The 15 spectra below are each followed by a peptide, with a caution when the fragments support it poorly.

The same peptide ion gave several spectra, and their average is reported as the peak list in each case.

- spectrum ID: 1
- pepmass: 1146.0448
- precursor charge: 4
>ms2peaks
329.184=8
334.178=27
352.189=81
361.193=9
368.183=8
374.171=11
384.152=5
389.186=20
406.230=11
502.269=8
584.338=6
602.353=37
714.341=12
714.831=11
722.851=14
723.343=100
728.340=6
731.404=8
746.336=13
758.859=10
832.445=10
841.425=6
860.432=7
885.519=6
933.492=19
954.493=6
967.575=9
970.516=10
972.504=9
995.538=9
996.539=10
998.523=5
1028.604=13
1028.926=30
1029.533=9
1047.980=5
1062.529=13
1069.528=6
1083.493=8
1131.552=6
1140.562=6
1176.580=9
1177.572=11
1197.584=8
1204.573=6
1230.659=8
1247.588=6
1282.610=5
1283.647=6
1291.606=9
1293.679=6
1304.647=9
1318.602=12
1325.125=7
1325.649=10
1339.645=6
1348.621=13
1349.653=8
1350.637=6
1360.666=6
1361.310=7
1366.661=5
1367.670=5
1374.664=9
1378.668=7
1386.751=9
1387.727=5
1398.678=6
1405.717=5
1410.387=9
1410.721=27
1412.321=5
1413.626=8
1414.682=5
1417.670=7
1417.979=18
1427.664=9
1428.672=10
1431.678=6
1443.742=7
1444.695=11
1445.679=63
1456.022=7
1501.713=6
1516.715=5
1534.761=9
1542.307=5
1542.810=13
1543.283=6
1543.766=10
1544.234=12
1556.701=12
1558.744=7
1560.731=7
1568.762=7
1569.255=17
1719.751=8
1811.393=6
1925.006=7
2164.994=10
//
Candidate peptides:
  SAMVLEDLIGQFLYGSKGDDNKNSGDAPAAAPGN[Deamidated]NETTEPVGTTK, 0.50
  SAMVLEDLIGQFLYGSKGDDNKNSGDAPAAAPGNN[Deamidated]ETTEPVGTTK, 0.40
These differ only in where the modification sits.
Source protein: Intermembrane phospholipid transport system binding protein MlaD (mlaD, P64604)
Peak assignments for the leading candidate: 723.343 [y14 2+], 1445.679 [y14], 602.353 [y6], 334.178 [internal-LYG], 389.186 [b4], 933.492 [y9], 1569.255 [b31 2+ iso1], 1348.621 [y13], 1062.529 [y10], 746.336 [b7], 1177.572 [y11 iso1], 714.831 [y14-NH3 2+], 406.230 [y4], 832.445 [y8], 758.859 [y15 2+], 1428.672 [y14-NH3], 972.504 [b9], 1176.580 [y11], 1427.664 [y14-H2O], 361.193 [a4], 1304.647 [b12], 1029.533 [b10], 1291.606 [y12], 731.404 [y7], 502.269 [b5], 1568.762 [b31 2+], 841.425 [b8-H2O], 728.340 [b7-H2O], 954.493 [b9-H2O], 1140.562 [b11-NH3], 584.338 [y6-H2O], 1516.715 [y15], 384.152 [internal-PGN[Deamidated]N]

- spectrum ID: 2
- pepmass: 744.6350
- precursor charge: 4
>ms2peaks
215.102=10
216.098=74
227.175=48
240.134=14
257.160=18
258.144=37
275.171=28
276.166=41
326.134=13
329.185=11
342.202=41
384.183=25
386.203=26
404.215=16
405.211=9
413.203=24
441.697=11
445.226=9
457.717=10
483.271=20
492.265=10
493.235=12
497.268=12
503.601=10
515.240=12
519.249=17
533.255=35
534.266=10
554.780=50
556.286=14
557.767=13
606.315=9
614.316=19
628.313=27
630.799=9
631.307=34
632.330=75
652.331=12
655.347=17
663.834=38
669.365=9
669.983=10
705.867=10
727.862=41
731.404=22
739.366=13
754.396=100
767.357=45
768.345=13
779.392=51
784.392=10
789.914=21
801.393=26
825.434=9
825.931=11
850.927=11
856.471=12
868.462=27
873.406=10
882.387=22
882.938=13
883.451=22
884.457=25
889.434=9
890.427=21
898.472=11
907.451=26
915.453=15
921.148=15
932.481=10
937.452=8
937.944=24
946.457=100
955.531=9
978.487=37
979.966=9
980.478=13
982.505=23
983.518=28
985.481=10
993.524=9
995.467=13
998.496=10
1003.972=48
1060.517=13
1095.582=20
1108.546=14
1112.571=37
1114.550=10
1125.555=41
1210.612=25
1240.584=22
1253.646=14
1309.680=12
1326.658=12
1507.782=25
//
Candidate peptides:
  SQLGDRLNVEVDAAPTVDLNHVLNETR, 0.99
Order taken from the database: S1-Q2, D5-N8, T26-R27
Peak assignments: 754.396 [y13 2+], 632.330 [y5], 216.098 [b2], 276.166 [y2], 663.834 [b12 2+], 1112.571 [b10], 983.518 [b9], 868.462 [y7], 386.203 [b4], 884.457 [b8], 1507.782 [y13], 1210.612 [y10], 413.203 [internal-PTVD], 982.505 [y8], 883.451 [b17 2+], 731.404 [y6], 789.914 [y14 2+], 1095.582 [y9], 614.316 [y5-H2O], 655.347 [y11 2+], 519.249 [y4], 404.215 [y10 3+], 240.134 [internal-AAP], 882.938 [y16 2+], 1326.658 [b12], 856.471 [a8], 1309.680 [y11], 329.185 [b3], 825.931 [y15 2+ iso1], 932.481 [y17 2+], 705.867 [y12 2+], 492.265 [b9 2+], 1114.550 [b21-NH3 2+], 606.315 [b11 2+], 825.434 [y15 2+], 405.211 [y3], 955.531 [a9]

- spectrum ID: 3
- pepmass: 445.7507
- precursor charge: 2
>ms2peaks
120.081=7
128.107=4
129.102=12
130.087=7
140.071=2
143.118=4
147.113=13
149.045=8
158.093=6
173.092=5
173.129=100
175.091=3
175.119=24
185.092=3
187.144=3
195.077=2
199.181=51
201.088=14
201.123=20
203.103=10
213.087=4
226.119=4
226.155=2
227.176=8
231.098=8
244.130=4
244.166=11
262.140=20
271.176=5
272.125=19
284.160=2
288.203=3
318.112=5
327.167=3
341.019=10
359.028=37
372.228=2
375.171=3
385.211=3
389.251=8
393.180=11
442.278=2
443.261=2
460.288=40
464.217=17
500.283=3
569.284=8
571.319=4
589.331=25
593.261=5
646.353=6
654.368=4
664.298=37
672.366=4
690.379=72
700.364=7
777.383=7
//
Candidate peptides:
  SLTEATLR, 0.99
Order taken from the database: S1-L2
Peak assignments: 173.129 [a2], 690.379 [y6], 460.288 [y4], 589.331 [y5], 175.119 [y1], 201.123 [b2], 201.088 [internal-EA], 203.103 [internal-TE-CO], 231.098 [internal-TE], 389.251 [y3], 158.093 [y1-NH3], 173.092 [internal-AT], 271.176 [y2-NH3], 571.319 [y5-H2O], 672.366 [y6-H2O], 213.087 [internal-TE-H2O], 288.203 [y2], 372.228 [y3-NH3], 442.278 [y4-H2O], 443.261 [y4-NH3], 284.160 [b3-H2O]

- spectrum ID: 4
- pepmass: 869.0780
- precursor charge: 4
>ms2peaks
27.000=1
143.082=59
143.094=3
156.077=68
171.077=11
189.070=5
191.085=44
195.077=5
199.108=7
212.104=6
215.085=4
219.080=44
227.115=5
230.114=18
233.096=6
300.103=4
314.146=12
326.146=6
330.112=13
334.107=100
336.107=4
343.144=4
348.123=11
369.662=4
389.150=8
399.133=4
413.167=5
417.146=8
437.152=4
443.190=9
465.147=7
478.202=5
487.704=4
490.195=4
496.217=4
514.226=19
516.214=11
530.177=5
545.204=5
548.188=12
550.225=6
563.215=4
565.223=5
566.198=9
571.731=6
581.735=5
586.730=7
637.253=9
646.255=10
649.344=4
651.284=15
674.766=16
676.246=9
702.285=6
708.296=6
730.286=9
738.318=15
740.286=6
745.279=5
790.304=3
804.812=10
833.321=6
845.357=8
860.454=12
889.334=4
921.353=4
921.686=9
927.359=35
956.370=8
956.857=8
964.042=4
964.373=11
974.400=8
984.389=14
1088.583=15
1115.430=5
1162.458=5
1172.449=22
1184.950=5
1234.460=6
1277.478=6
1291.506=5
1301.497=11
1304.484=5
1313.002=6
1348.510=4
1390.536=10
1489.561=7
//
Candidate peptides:
  SMDMTQPEGEHSAHEGMEGMEGMDMSHAESAH, 0.99
Order taken from the database: S1-M2, P7-E8, G9-E18, G19-M20, D24-M25
Peak assignments: 334.107 [b3], 156.077 [y1], 219.080 [b2], 191.085 [a2], 927.359 [y26 3+], 1172.449 [y11], 514.226 [y5], 230.114 [internal-TQ], 651.284 [y6], 738.318 [y7], 984.389 [y9], 330.112 [internal-DMT-H2O], 314.146 [y3], 548.188 [b5-H2O], 1301.497 [y12], 348.123 [internal-DMT], 1390.536 [y26 2+], 443.190 [y4], 566.198 [b5], 676.246 [b6-H2O], 637.253 [internal-PEGEHS], 1489.561 [y14], 465.147 [b4], 586.730 [y11 2+], 212.104 [internal-TQ-H2O], 326.146 [y6 2+], 233.096 [internal-MT], 1277.478 [y24 2+], 550.225 [internal-PEGEH], 745.279 [y14 2+], 1115.430 [y10], 413.167 [internal-PEGE], 227.115 [y2], 189.070 [internal-GM], 215.085 [internal-MT-H2O], 369.662 [y7 2+], 437.152 [a4], 496.217 [y5-H2O]

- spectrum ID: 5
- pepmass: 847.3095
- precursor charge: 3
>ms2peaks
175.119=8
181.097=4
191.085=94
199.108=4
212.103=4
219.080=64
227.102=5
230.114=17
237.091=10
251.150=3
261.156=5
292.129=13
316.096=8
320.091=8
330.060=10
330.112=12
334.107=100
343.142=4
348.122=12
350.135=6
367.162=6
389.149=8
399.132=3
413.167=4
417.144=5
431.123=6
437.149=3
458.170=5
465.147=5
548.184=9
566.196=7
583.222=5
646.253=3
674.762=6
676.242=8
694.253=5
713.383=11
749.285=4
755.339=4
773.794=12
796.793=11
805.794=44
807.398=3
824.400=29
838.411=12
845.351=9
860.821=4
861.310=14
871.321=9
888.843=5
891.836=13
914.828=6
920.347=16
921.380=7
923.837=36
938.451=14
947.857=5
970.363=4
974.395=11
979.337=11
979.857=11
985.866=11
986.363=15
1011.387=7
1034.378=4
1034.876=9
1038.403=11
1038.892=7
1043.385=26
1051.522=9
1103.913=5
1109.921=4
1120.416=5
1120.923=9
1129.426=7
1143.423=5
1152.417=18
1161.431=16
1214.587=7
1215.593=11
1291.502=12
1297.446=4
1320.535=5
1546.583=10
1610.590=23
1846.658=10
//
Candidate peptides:
  SMDMTQPEGEHSAHEGM[Oxidation]EGMDMS, 0.60
  SMDMTQPEGEHSAHEGMEGM[Oxidation]DMS, 0.30
These differ only in where the modification sits.
Source protein: Cytochrome bo(3) ubiquinol oxidase subunit 2 (cyoA, P0ABJ1)
Peak assignments for the leading candidate: 334.107 [b3], 191.085 [a2], 219.080 [b2], 923.837 [y17 2+], 1152.417 [b21 2+], 230.114 [internal-TQ], 920.347 [b8], 1161.431 [y21 2+], 891.836 [y17-CH4SO 2+], 330.112 [internal-DMT-H2O], 348.122 [internal-DMT], 1038.403 [y19 2+], 237.091 [y2], 1846.658 [y17], 548.184 [b5-H2O], 316.096 [b3-H2O], 676.242 [b6-H2O], 1038.892 [y19 2+ iso1], 566.196 [b5], 1129.426 [y21-CH4SO 2+], 914.828 [y17-H2O 2+], 1143.423 [b21-H2O 2+], 1103.913 [y20 2+], 694.253 [b6], 227.102 [internal-PE], 465.147 [b4], 413.167 [internal-PEGE], 199.108 [internal-PE-CO], 212.103 [internal-TQ-H2O], 1297.446 [y12], 437.149 [a4]

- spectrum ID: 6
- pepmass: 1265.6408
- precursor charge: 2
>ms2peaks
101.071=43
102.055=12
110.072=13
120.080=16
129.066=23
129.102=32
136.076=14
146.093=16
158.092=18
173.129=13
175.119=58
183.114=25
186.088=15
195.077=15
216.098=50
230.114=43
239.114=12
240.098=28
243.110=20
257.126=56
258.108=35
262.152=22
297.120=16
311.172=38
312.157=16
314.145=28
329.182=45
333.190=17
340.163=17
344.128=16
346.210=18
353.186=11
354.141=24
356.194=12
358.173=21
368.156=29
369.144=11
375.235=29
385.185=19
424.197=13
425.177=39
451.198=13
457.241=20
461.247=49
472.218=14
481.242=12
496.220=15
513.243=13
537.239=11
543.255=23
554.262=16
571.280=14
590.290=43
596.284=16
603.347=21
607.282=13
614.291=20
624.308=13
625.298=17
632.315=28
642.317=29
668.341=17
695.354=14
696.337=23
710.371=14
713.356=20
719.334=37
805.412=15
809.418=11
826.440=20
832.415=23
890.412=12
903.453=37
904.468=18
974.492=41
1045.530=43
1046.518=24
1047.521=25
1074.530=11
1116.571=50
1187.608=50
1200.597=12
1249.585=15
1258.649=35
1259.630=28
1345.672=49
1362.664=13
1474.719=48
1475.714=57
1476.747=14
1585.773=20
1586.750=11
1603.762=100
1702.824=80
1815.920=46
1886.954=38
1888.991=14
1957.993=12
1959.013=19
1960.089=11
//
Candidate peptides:
  SQLLTQLQQQLSDNQSDIDSLR, 0.90
Source protein: Cell division coordinator CpoB (cpoB, P45955)
Order taken from the database: S1-Q2, L4-Q10, S12-D13, N14-Q15, S16-D17, I18-D19, S20-L21
Peak assignments: 175.119 [y1], 216.098 [b2], 1345.672 [y12-NH3], 329.182 [b3], 101.071 [imm. Q], 311.172 [b3-H2O], 375.235 [y3], 1047.521 [y9], 603.347 [y5], 158.092 [y1-NH3], 625.298 [y11 2+], 312.157 [b3-NH3], 1249.585 [y11], 805.412 [y7], 1362.664 [y12]

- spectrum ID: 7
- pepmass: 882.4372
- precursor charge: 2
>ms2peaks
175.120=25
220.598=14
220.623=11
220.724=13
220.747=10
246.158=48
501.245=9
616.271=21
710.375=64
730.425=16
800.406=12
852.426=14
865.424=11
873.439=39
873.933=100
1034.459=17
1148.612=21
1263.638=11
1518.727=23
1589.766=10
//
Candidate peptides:
  SAADRDAAFEKINEAR, 0.90
Source protein: Outer membrane protein TolC (tolC, P02930)
Order taken from the database: S1-D4, A7-E10, K11-E14
Peak assignments: 873.933 [p-NH3 2+], 710.375 [y12 2+], 246.158 [y2], 873.439 [p-H2O 2+], 175.120 [y1], 1518.727 [b14], 616.271 [b6], 1148.612 [y10], 1034.459 [b10], 730.425 [y6], 1263.638 [y11], 1589.766 [b15], 501.245 [b5]

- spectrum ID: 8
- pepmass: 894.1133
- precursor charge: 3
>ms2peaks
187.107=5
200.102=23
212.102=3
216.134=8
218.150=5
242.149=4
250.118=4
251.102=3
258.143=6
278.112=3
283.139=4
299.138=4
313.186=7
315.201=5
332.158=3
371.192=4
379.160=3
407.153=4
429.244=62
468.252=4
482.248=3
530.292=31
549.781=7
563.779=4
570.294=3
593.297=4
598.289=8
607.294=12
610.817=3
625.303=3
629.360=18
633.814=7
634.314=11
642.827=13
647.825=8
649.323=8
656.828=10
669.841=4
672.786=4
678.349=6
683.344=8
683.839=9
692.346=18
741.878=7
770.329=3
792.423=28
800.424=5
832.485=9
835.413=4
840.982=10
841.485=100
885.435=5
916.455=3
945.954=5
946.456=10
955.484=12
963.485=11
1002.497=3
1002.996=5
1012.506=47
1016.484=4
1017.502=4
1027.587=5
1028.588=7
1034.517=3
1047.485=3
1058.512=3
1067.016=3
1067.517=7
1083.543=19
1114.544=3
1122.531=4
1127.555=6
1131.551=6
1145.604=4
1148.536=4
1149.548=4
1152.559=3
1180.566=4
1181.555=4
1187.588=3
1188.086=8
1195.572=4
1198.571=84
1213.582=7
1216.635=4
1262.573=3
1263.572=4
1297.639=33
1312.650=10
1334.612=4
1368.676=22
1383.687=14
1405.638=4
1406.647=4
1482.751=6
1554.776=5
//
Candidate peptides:
  SKVKDQNYYSVAVN[Deamidated]AGYYVTPNAK, 0.99
Source protein: Protease 7 (ompT, P09169)
Order taken from the database: S1-K2, K4-N7, P21-N22, A23-K24
Peak assignments: 1198.571 [y11], 429.244 [y4], 1012.506 [y9], 1297.639 [y12], 530.292 [y5], 792.423 [y7], 1368.676 [y13], 1083.543 [y10], 692.346 [b12 2+], 629.360 [y6], 1383.687 [b12], 607.294 [b10 2+], 955.484 [y8], 963.485 [b8], 1312.650 [b11], 656.828 [b11 2+], 946.456 [b8-NH3], 683.839 [b12-NH3 2+], 216.134 [b2], 598.289 [b10-H2O 2+], 683.344 [b12-H2O 2+], 649.323 [y12 2+], 647.825 [b11-H2O 2+], 1067.517 [b19-H2O 2+ iso1], 1213.582 [b10], 741.878 [b13 2+], 258.143 [internal-SVA], 1482.751 [b13], 1554.776 [y15], 800.424 [b7], 187.107 [internal-SV], 218.150 [y2], 315.201 [b3], 1181.555 [y11-H2O iso1], 563.779 [b9 2+], 1180.566 [y11-H2O], 283.139 [internal-PNA], 250.118 [internal-NY-CO], 1195.572 [b10-H2O], 407.153 [internal-N[Deamidated]AGY], 1067.016 [b19-H2O 2+], 482.248 [b8 2+], 212.102 [internal-PN], 278.112 [internal-NY], 251.102 [internal-YS]

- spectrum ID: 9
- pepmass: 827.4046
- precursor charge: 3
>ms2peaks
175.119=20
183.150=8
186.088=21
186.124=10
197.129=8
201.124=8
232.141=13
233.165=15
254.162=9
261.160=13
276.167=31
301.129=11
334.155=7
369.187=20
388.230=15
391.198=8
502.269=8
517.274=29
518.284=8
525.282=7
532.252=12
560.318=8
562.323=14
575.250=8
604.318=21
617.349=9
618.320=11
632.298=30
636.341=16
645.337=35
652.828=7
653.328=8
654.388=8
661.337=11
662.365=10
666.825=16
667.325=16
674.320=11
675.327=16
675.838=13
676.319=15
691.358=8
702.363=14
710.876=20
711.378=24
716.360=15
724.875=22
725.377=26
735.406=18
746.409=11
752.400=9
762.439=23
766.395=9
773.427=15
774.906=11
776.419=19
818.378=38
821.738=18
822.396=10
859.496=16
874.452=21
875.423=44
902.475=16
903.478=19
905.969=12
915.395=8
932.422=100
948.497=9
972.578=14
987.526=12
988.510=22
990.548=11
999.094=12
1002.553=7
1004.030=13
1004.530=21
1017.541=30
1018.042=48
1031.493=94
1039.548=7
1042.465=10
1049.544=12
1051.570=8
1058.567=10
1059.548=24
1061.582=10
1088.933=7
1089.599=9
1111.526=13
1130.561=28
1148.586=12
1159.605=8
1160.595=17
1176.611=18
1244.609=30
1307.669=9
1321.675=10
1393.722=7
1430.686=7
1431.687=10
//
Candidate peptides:
  RPDYIKEFWN[Deamidated]VVNWDEAAAR, 0.99
Source protein: Superoxide dismutase [Mn] (sodA, P00448)
Order taken from the database: R1-P2
Peak assignments: 932.422 [y8], 1031.493 [y9], 818.378 [y7], 645.337 [b5], 632.298 [y6], 517.274 [y5], 1130.561 [y10], 725.377 [b11 2+], 175.119 [y1], 369.187 [b3], 821.738 [p-NH3 3+], 902.475 [b7], 667.325 [b10-NH3 2+], 666.825 [b10-H2O 2+], 388.230 [y4], 773.427 [b6], 675.838 [b10 2+], 532.252 [b4], 1049.544 [b8], 618.320 [b9 2+], 774.906 [b12 2+], 1431.687 [y12], 254.162 [b2], 617.349 [a5], 766.395 [b12-NH3 2+], 915.395 [y8-NH3], 518.284 [y5 iso1], 525.282 [b8 2+]

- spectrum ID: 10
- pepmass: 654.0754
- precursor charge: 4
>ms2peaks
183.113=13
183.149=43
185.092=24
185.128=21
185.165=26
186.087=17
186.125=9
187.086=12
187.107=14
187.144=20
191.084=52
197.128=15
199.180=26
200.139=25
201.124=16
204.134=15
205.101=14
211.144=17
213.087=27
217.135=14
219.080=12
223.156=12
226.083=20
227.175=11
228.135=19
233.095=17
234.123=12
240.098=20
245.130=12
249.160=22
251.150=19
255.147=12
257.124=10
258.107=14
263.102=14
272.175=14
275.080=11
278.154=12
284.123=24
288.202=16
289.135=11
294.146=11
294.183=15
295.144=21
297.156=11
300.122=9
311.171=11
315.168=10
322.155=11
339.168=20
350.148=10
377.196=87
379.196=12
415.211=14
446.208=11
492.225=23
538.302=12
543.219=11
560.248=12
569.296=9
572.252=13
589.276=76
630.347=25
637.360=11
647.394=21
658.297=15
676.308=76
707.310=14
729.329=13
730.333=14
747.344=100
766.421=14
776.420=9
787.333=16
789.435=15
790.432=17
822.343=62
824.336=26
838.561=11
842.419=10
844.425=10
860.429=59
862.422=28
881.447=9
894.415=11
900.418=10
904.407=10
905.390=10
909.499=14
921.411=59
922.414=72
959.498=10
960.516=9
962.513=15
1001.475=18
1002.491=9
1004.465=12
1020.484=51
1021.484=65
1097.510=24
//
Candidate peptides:
  SMENLYLVLHNQGITLENEHMK, 0.90
Order taken from the database: S1-M2, E3-I14, N18-E19, M21-K22
Peak assignments: 191.084 [a2], 1097.510 [y9-NH3], 492.225 [y8-H2O 2+], 1001.475 [y8], 787.333 [y6], 658.297 [y5], 415.211 [y3], 278.154 [y2], 219.080 [b2], 900.418 [y7], 1002.491 [y8 iso1]

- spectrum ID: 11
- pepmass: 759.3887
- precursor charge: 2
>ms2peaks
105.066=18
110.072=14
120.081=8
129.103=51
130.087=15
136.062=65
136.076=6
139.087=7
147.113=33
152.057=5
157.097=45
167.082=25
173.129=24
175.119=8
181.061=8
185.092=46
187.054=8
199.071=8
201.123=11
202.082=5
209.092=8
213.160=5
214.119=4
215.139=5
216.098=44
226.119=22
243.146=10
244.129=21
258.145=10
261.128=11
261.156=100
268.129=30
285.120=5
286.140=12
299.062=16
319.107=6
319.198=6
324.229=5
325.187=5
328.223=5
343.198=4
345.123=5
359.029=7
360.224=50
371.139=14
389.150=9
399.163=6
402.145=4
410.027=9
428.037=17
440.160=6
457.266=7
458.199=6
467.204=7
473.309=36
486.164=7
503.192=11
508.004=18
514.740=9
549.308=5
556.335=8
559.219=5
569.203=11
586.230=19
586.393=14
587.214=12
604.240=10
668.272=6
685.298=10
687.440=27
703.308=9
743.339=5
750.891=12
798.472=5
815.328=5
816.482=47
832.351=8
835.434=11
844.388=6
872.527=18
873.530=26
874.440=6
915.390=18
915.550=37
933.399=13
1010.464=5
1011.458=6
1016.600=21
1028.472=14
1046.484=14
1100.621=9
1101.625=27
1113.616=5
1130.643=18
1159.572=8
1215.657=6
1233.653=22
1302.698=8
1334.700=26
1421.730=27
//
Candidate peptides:
  SQSN[Deamidated]PMPIIMVTAK, 0.90
Source protein: DNA-binding dual transcriptional regulator OmpR (ompR, P0AA16)
Order taken from the database: S1-Q2, P5-M6, P7-I9, M10-V11, T12-A13
Peak assignments: 129.103 [y1-H2O], 216.098 [b2], 147.113 [y1], 872.527 [y8], 130.087 [y1-NH3], 201.123 [y2-NH3], 1100.621 [y10], 199.071 [b2-NH3], 1215.657 [y11], 319.198 [y3], 549.308 [y5], 285.120 [b3-H2O]

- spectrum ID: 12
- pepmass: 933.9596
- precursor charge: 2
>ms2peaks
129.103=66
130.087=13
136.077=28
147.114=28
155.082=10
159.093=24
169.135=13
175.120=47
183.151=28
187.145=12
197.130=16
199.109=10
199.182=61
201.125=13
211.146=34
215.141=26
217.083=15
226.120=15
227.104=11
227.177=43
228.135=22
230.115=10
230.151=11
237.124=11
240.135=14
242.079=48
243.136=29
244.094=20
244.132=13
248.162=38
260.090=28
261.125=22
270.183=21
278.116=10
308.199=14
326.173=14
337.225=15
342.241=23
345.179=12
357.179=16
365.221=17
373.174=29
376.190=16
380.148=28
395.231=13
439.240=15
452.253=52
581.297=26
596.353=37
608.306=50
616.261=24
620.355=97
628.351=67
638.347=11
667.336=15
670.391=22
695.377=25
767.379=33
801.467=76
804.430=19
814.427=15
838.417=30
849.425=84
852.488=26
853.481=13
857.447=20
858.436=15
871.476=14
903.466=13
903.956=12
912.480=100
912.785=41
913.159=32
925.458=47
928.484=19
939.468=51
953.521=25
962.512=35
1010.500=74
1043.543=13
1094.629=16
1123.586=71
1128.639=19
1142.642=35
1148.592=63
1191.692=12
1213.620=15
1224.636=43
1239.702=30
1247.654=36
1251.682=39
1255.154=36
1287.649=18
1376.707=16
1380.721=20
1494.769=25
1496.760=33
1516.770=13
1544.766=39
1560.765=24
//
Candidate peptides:
  [Acetyl]-SELN[Deamidated]EKLATAWEGFTK, 0.99
Source protein: Formate acetyltransferase 1 (pflB, P09373)
Order taken from the database: S1-N4
Peak assignments: 1010.500 [y9], 1123.586 [y10], 129.103 [y1-H2O], 452.253 [y4], 939.468 [y8], 925.458 [p-NH3 2+], 1251.682 [y11], 248.162 [y2], 767.379 [y6], 838.417 [y7], 373.174 [internal-N[Deamidated]EK], 147.114 [y1], 581.297 [y5], 159.093 [imm. W], 1380.721 [y12], 226.120 [internal-ATA-H2O], 244.132 [internal-ATA], 130.087 [y1-NH3], 395.231 [y3], 230.151 [y2-H2O]

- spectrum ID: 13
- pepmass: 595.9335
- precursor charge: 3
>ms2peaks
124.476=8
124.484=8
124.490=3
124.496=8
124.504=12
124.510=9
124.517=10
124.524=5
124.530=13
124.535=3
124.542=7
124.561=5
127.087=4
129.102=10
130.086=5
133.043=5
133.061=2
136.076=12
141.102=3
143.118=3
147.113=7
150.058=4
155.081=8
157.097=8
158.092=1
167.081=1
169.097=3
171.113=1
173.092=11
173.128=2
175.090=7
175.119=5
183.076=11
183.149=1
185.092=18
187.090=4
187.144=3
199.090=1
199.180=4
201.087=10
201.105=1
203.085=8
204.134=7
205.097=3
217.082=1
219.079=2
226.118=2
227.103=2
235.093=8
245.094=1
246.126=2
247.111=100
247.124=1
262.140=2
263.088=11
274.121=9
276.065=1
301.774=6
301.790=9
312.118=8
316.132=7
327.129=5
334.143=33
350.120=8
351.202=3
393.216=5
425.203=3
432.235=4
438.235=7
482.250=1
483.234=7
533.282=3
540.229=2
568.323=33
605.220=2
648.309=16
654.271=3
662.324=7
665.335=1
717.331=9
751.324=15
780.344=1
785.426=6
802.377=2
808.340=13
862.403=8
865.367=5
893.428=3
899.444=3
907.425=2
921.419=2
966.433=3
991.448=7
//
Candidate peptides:
  RFGATDC[Carbamidomethyl]INPNDYDK, 0.90
Source protein: S-(hydroxymethyl)glutathione dehydrogenase (frmA, P25437)
Order taken from the database: R1-A4
Peak assignments: 648.309 [b6], 751.324 [y6], 808.340 [b7], 136.076 [imm. Y], 129.102 [y1-H2O], 147.113 [y1], 133.043 [imm. C(cam)], 865.367 [y7], 130.086 [y1-NH3], 432.235 [b4], 893.428 [a8], 425.203 [y3], 533.282 [b5], 654.271 [y5], 921.419 [b8], 262.140 [y2], 540.229 [y4], 780.344 [a7]

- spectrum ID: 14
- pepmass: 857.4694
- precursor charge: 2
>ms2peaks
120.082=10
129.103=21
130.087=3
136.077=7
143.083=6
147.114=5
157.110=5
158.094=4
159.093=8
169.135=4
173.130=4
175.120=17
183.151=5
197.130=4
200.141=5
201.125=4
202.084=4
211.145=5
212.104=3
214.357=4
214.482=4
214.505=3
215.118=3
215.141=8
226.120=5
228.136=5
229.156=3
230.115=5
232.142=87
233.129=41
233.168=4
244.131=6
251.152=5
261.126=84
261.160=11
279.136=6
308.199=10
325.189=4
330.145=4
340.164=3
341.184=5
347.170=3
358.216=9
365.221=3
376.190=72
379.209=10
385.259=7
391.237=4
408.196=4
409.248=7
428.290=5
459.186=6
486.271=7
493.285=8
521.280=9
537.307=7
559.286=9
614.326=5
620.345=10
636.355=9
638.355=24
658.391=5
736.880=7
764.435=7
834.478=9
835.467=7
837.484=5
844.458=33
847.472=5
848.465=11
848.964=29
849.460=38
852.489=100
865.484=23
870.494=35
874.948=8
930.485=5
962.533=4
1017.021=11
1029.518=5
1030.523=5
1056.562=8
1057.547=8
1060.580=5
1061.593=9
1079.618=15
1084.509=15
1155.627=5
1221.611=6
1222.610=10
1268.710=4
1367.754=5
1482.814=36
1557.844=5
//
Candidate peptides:
  RLIMGLADGEVLVDGR, 0.99
Source protein: 3-hydroxydecanoyl-[acyl-carrier-protein] dehydratase (fabA, P0A6Q3)
Order taken from the database: L2-L6, A7-D8, G9-E10
Peak assignments: 852.489 [b8-H2O], 232.142 [y2], 849.460 [p-NH3 2+ iso1], 1482.814 [b14], 870.494 [b8], 844.458 [y8], 848.964 [p-NH3 2+], 175.120 [y1], 848.465 [p-H2O 2+], 358.216 [internal-LIM], 1056.562 [b10], 1057.547 [b10 iso1], 1155.627 [b11], 658.391 [y6], 157.110 [y1-H2O], 1557.844 [y15], 1030.523 [y10], 1268.710 [b12], 330.145 [y3-NH3], 158.094 [y1-NH3], 215.118 [y2-NH3], 347.170 [y3]

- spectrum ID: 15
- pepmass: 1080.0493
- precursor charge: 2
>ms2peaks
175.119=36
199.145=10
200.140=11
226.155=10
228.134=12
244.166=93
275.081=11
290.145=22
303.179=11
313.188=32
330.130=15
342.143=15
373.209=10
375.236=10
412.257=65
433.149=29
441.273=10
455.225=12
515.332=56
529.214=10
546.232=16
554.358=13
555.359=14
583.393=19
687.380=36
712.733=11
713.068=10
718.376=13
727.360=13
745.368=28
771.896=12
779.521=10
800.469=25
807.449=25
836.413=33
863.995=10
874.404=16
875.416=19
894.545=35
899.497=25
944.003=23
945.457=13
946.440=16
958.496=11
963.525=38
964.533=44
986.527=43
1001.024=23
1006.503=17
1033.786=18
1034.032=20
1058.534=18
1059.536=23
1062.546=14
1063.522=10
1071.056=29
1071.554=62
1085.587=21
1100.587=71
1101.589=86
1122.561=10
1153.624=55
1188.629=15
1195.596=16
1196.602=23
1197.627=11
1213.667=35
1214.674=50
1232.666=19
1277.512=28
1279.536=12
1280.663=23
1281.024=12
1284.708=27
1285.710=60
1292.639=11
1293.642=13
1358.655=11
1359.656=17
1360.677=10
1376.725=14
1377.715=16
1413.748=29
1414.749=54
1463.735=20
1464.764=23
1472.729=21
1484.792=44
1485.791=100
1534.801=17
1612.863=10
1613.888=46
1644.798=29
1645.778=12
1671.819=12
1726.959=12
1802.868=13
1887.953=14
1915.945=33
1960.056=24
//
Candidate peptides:
  SAN[Deamidated]C[Carbamidomethyl]LKAEAIHYIGDLVQR, 0.80
  SANC[Carbamidomethyl]LKAEAIHYIGDLVQ[Deamidated]R, 0.20
These differ only in where the modification sits.
Source protein: DNA-directed RNA polymerase subunit alpha (rpoA, P0A7Z4)
Peak assignments for the leading candidate: 1101.589 [y9 iso1], 1100.587 [y9], 1071.554 [p-NH3 2+], 515.332 [y4], 1214.674 [y10 iso1], 1484.792 [y13], 964.533 [y8 iso1], 963.525 [y8], 687.380 [y6], 175.119 [y1], 1213.667 [y10], 1413.748 [y12], 1644.798 [b15], 1071.056 [p-H2O 2+], 1284.708 [y11], 800.469 [y7], 1001.024 [y17 2+], 1196.602 [b11], 1059.536 [b10], 1472.729 [b13], 875.416 [b8], 1359.656 [b12], 946.440 [b9], 1645.778 [b15 iso1], 303.179 [y2], 1612.863 [y14], 1360.677 [b12 iso1], 529.214 [b5-H2O]

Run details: Organism: Escherichia coli. Ion dissociation was performed by HCD.